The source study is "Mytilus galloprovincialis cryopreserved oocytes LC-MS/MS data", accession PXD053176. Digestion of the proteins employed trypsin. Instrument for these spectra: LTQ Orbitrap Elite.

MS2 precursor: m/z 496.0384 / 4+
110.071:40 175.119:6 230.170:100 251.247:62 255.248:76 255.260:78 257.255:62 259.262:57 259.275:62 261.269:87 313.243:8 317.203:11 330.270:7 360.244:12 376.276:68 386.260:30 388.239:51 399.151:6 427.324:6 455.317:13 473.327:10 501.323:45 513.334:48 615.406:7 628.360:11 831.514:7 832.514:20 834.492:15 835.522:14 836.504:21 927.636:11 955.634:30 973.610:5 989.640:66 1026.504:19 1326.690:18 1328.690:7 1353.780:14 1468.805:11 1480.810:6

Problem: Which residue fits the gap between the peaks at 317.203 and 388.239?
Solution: A gap of 71.036 fits alanine (A), residue mass 71.037.

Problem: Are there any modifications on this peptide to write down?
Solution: Yes. Present: a TMT 6/10/11-plex tag on the N-terminus, a TMT 6/10/11-plex tag on K5 and a TMT 6/10/11-plex tag on K12.

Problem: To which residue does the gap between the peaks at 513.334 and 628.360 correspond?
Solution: The separation is 115.026, consistent with aspartate (D) at residue mass 115.027.

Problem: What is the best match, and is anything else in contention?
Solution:
1. (+229.16)-SAIPK(+229.16)PGEDDHK(+229.16) - 0.99

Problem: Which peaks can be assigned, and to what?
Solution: 230.17: tag ion, 376.28: y1, 388.24: b2, 513.33: y2, 501.32: b3, 110.07: imm H, 955.63: b5, 1026.50: y7, 1353.78: b9, 360.24: a2, 1468.81: b10, 317.20: b1, 927.64: a5, 628.36: y3, 473.33: a3, 399.15: PGED internal, 1480.81: y9

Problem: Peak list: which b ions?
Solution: b1, b2, b3, b5, b9 and b10.

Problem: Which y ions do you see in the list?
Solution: y1, y2, y3, y7 and y9.